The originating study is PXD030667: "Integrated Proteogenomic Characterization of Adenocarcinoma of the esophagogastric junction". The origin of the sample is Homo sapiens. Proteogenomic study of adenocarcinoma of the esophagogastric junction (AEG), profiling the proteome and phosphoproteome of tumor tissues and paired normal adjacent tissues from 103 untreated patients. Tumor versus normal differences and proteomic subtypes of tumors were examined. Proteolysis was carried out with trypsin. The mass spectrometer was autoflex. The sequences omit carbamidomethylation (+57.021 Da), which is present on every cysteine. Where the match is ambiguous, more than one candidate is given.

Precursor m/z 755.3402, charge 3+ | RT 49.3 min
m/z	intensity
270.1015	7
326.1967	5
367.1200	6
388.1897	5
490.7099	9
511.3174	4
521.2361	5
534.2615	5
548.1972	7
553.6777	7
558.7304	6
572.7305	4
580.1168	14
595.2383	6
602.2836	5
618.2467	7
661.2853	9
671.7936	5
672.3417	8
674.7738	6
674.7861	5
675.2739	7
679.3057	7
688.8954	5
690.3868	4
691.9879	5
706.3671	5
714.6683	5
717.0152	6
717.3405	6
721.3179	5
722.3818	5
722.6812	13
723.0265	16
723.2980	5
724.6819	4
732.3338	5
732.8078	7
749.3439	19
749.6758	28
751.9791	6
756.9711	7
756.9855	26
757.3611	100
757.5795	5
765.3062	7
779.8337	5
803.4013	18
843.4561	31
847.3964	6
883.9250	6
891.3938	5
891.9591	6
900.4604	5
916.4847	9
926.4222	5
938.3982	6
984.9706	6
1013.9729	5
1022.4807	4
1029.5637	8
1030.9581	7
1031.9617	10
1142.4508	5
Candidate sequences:
- CHS[Phospho]DPPNPHLIIPTPEGFR, 90%
Modifications: phosphorylation on S3; Molecular formula: C97H147N28O31PS; Theoretical neutral mass: 2263.0245 Da; Error: -11.4 ppm; Explained intensity: 26%; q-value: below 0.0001; Protein: Isoform 2 of Mitogen-activated protein kinase kinase kinase 4 (MAP3K4, Q9Y6R4-2); Residues: 1157-1175; Species: Homo sapiens; Observed mass: 2262.999 Da; Order not fixed by the main ion series: C1-S3, P5-N7, P8-L10, T14-R19
Identified fragments: 803.4013 y7, 916.4847 y8, 1029.5637 y9, 688.8954 y12^2, 900.4604 y16^2, 580.1168 b4, 674.7738 b11^2, 779.8337 b13^2, 891.9591 y16-NH3^2, 367.1200 b3-H3PO4, 270.1015 a2, 722.6812 precursor-H3PO4^3, 749.3439 precursor-H2O^3, 749.6758 precursor-NH3^3, 675.2739 b11^2 13C